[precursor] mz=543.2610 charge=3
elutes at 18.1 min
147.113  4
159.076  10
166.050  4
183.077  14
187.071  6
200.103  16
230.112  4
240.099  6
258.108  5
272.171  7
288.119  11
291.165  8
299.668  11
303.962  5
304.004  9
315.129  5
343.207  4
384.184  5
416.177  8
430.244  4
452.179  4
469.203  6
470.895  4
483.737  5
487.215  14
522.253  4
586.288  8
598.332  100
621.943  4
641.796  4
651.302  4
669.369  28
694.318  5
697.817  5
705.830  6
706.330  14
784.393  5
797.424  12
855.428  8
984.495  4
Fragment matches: y1 +K (147.113), y3 +SG (291.165), y7 (784.393), y8 +A (855.428), y11²⁺ +STQ (586.288), b2 +AQ (200.103), y7-NH3²⁺ (384.184), y9-NH3²⁺ (483.737), y13-H2O²⁺ (705.830), y13-NH3²⁺ (706.330), b2-NH3 (183.077), AEN internal (315.129)
Suggested sequence: AQQESTQAENHLSGK
Estimated confidence: 0.90
Mass error: +0.9 ppm
Share of listed intensity explained: 25%
Bonds covered: 6 of 14
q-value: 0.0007
From protein: Intraflagellar transport protein 43 homolog (IFT43, Q2TBN9)
Residues: 26-40
Protein's organism: Bos taurus
Precursor neutral mass: 1626.761 Da
Probable co-eluting peptide: TGEQAPASAPR [z=2] - b2 (159.076), y2 (272.171), b3 (288.119), y3 (343.207), b4 (416.177), b5 (487.215), y6 (598.332), y7 (669.369), y8 (797.424)

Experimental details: Organism(s): Bos taurus. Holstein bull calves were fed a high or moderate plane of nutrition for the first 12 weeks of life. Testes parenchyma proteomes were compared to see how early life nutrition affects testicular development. The protease used was trypsin. Fragmentation: HCD; instrument: Q Exactive.